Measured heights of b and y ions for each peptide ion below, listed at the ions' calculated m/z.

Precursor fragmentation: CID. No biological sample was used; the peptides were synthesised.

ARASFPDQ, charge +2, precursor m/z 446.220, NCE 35
```
147.08, 12.0 (y1)
228.15, 2.0 (b2)
262.10, 2.0 (y2)
299.18, 3.0 (b3)
315.67, 8.0 (b6^2+)
359.16, 76.0 (y3)
373.19, 8.0 (b7^2+)
386.21, 9.0 (b4)
410.70, 2.0 (y7^2+)
506.22, 7.0 (y4)
533.28, 100.0 (b5)
593.26, 1.0 (y5)
630.34, 4.0 (b6)
664.29, 3.0 (y6)
745.36, 34.0 (b7)
```

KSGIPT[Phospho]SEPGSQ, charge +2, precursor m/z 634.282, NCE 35
```
216.13, 5.0 (b2)
234.11, 4.0 (y2)
273.16, 2.0 (b3)
291.13, 2.0 (y3)
376.17, 2.0 (b7^2+)
386.24, 50.0 (b4)
388.18, 94.0 (y4)
440.69, 1.0 (b8^2+)
483.29, 5.0 (b5)
489.22, 3.0 (b9^2+)
517.23, 11.0 (y5)
561.25, 8.0 (b11^2+)
604.26, 8.0 (y6)
664.31, 2.0 (b6)
751.34, 10.0 (b7)
785.27, 5.0 (y7)
880.38, 100.0 (b8)
882.32, 59.0 (y8)
977.43, 3.0 (b9)
995.41, 1.0 (y9)
1034.46, 6.0 (b10)
1052.43, 1.0 (y10)
1121.49, 14.0 (b11)
```

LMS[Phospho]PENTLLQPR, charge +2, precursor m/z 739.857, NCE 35
```
245.13, 9.0 (b2)
272.17, 60.0 (y2)
364.23, 10.0 (y6^2+)
400.23, 100.0 (y3)
412.13, 38.0 (b3)
421.25, 2.0 (y7^2+)
485.77, 14.0 (y8^2+)
509.18, 6.0 (b4)
513.31, 83.0 (y4)
534.30, 10.0 (y9^2+)
617.79, 44.0 (y10^2+)
626.40, 45.0 (y5)
638.23, 27.0 (b5)
683.32, 69.0 (y11^2+)
727.45, 54.0 (y6)
752.27, 13.0 (b6)
841.49, 45.0 (y7)
853.32, 5.0 (b7)
966.40, 14.0 (b8)
970.53, 8.0 (y8)
1067.58, 87.0 (y9)
1079.48, 17.0 (b9)
1207.54, 28.0 (b10)
1234.58, 20.0 (y10)
1304.60, 4.0 (b11)
```

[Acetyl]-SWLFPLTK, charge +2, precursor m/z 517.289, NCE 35
```
248.16, 2.0 (y2)
316.13, 13.0 (b2)
429.21, 53.0 (b3)
452.77, 36.0 (y7^2+)
458.30, 33.0 (y4)
576.28, 24.0 (b4)
605.37, 100.0 (y5)
718.45, 21.0 (y6)
786.42, 2.0 (b6)
887.47, 4.0 (b7)
904.53, 2.0 (y7)
```

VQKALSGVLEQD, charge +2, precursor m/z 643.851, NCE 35
```
228.13, 14.7 (b2)
262.10, 20.6 (y2)
314.19, 2.9 (b6^2+)
342.71, 5.9 (b7^2+)
356.23, 8.8 (b3)
391.15, 8.8 (y3)
392.24, 2.9 (b8^2+)
427.27, 8.8 (b4)
448.78, 2.9 (b9^2+)
504.23, 50.0 (y4)
513.30, 14.7 (b10^2+)
530.29, 14.7 (y10^2+)
540.35, 52.9 (b5)
577.33, 100.0 (b11^2+)
594.32, 29.4 (y11^2+)
603.30, 20.6 (y5)
627.38, 58.8 (b6)
660.32, 20.6 (y6)
684.40, 8.8 (b7)
747.35, 44.1 (y7)
783.47, 70.6 (b8)
860.44, 11.8 (y8)
896.56, 44.1 (b9)
931.47, 23.5 (y9)
1025.60, 44.1 (b10)
1059.57, 32.3 (y10)
```

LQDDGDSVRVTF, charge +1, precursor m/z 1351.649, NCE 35
```
621.37, 3.0 (y5)
708.40, 75.0 (y6)
823.43, 1.0 (y7)
830.35, 2.0 (b8)
880.45, 100.0 (y8)
986.45, 9.0 (b9)
995.48, 61.0 (y9)
1085.52, 3.0 (b10)
1110.51, 9.0 (y10)
1186.57, 3.0 (b11)
```

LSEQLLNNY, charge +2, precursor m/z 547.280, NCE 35
```
182.08, 22.0 (y1)
201.12, 2.0 (b2)
296.12, 6.0 (y2)
330.17, 1.0 (b3)
410.17, 78.0 (y3)
458.22, 13.0 (b4)
523.25, 35.0 (y4)
571.31, 30.0 (b5)
636.34, 18.0 (y5)
684.39, 100.0 (b6)
764.39, 4.0 (y6)
798.44, 11.0 (b7)
893.44, 4.0 (y7)
912.48, 21.0 (b8)
```

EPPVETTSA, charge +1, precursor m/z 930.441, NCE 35
```
379.18, 7.9 (y4)
423.22, 7.9 (b4)
508.22, 21.1 (y5)
552.27, 10.5 (b5)
607.29, 7.9 (y6)
653.31, 21.1 (b6)
704.35, 34.2 (y7)
754.36, 68.4 (b7)
801.40, 10.5 (y8)
841.39, 100.0 (b8)
```

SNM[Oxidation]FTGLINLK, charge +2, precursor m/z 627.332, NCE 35
```
202.08, 9.0 (b2)
260.20, 11.0 (y2)
349.12, 24.0 (b3)
374.24, 69.0 (y3)
453.28, 1.0 (y8^2+)
487.32, 64.0 (y4)
496.19, 22.0 (b4)
526.79, 100.0 (y9^2+)
583.82, 9.0 (y10^2+)
597.23, 25.0 (b5)
600.41, 25.0 (y5)
654.26, 4.0 (b6)
657.43, 89.0 (y6)
758.48, 93.0 (y7)
767.34, 21.0 (b7)
880.42, 31.0 (b8)
905.55, 100.0 (y8)
994.47, 9.0 (b9)
1052.58, 28.0 (y9)
1107.55, 12.0 (b10)
```

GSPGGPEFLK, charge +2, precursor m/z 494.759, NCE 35
```
422.73, 100.0 (y8^2+)
690.38, 1.0 (y6)
747.40, 2.0 (y7)
844.46, 2.0 (y8)
```

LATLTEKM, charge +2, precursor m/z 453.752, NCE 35
```
150.06, 15.0 (y1)
185.13, 34.0 (b2)
278.15, 7.0 (y2)
286.18, 13.0 (b3)
361.69, 13.0 (y6^2+)
379.23, 11.0 (b7^2+)
397.21, 2.0 (y7^2+)
399.26, 8.0 (b4)
407.20, 16.0 (y3)
500.31, 5.0 (b5)
508.24, 45.0 (y4)
621.33, 19.0 (y5)
629.35, 10.0 (b6)
722.38, 100.0 (y6)
757.45, 33.0 (b7)
793.41, 9.0 (y7)
```